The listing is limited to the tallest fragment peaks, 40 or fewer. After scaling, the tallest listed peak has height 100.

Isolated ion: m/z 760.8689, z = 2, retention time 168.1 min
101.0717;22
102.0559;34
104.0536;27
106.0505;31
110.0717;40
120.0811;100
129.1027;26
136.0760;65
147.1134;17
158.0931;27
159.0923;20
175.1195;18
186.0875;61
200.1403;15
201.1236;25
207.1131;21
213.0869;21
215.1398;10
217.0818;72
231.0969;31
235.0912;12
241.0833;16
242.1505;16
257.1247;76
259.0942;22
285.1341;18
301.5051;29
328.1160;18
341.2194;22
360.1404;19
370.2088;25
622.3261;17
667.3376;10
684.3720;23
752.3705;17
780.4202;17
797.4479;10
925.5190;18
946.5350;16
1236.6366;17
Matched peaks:
106.0505 → y1 +S
235.0912 → y2 +E
186.0875 → b2 +NA
257.1247 → b3 +A
370.2088 → b4 +I
684.3720 → b7 +NSL
797.4479 → b8 +L
925.5190 → b9 +Q
217.0818 → y2-H2O
667.3376 → b7-NH3
780.4202 → b8-NH3
158.0931 → a2
360.1404 → TEE internal
101.0717 → immonium Q
102.0559 → immonium E
104.0536 → immonium M
Candidate: NAAINSLLQMTEES
Conf.: near certain
Next best: none
Chemical formula: C62H105N17O25S
Calculated monoisotopic mass: 1519.7188 Da
Error: +2.9 ppm
Bond coverage: 8 of 13
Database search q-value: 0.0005
Protein match: Toll-interacting protein (TOLLIP, Q5ZK05)
Observed mass: 1519.723 Da
Residues whose order the peaks leave open: N1-A2, N5-L7, M10-E12

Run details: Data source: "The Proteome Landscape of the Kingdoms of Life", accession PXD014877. Recorded for this sample: organism: Gallus gallus; fraction: high-pH fraction 7. Enzyme: trypsin. Which instrument and fragmentation? Q Exactive and HCD.